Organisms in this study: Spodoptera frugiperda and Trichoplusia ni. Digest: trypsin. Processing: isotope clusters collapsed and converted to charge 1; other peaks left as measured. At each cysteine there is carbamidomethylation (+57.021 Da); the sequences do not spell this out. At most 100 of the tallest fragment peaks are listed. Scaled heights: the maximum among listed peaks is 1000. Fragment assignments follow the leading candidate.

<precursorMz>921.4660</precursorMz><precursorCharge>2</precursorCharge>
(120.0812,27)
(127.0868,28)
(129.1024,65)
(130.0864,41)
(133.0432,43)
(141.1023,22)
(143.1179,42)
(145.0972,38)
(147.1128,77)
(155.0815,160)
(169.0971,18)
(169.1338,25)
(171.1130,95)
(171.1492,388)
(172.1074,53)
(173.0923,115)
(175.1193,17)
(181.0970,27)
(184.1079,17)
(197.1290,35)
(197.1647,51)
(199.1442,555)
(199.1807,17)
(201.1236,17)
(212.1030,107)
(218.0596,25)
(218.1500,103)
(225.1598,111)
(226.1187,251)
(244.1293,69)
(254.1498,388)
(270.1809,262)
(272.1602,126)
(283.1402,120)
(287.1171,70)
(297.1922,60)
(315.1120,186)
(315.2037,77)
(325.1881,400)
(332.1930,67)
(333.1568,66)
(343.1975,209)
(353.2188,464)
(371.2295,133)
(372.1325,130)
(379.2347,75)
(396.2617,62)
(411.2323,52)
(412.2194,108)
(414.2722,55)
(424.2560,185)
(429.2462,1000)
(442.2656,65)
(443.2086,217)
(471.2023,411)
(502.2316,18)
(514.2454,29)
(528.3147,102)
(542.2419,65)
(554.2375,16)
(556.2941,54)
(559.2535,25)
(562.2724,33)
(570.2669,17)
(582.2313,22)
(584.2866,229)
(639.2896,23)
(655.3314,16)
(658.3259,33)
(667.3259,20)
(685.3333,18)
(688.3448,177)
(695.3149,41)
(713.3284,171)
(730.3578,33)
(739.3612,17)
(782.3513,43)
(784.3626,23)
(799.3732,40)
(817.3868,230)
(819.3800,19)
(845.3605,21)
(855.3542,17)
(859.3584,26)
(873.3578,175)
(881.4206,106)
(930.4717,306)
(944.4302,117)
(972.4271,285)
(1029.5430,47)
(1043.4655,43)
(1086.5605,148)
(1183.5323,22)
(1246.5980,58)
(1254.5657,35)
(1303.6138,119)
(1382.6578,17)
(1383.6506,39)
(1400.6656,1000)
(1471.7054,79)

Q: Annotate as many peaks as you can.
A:
y1 +K: 147.1128
y2 +A: 218.1500
y3 +N: 332.1930
y4 +P: 429.2462
y5 +V: 528.3147
y6 +C: 688.3448
y7 +E: 817.3868
y8 +I: 930.4717
y9 +V: 1029.5430
y10 +G: 1086.5605
y11 +C: 1246.5980
y12 +G: 1303.6138
y13 +P: 1400.6656
y14 +A: 1471.7054
b2 +VV: 199.1442
b3 +A: 270.1809
b4 +T: 371.2295
b5 +A: 442.2656
y1-H2O: 129.1024
y1-NH3: 130.0864
y2-NH3: 201.1236
y4-H2O: 411.2323
y4-NH3: 412.2194
y7-H2O: 799.3732
y13-H2O: 1382.6578
y13-NH3: 1383.6506
b4-H2O: 353.2188
b5-H2O: 424.2560
a2: 171.1492
a5: 414.2722
PG-CO internal: 127.0868
AP-CO internal: 141.1023
VA-CO internal: 143.1179
AT-CO internal: 145.0972
PG internal: 155.0815
AP internal: 169.0971
VP-CO internal: 169.1338
VA internal: 171.1130
AT internal: 173.0923
PN-CO internal: 184.1079
VP internal: 197.1290
PN internal: 212.1030
GC internal: 218.0596
APG internal: 226.1187
ATA internal: 244.1293
VAT-H2O internal: 254.1498
VAT internal: 272.1602
PNA internal: 283.1402
PGC internal: 315.1120
VATA internal: 343.1975
PGCG internal: 372.1325
CVPN internal: 471.2023
VIEC internal: 502.2316
PGCGVI internal: 584.2866
imm C(cam): 133.0432

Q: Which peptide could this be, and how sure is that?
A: VVATAPGCGVIECVPNAK
Probability: 99%
Other possibilities: none in contention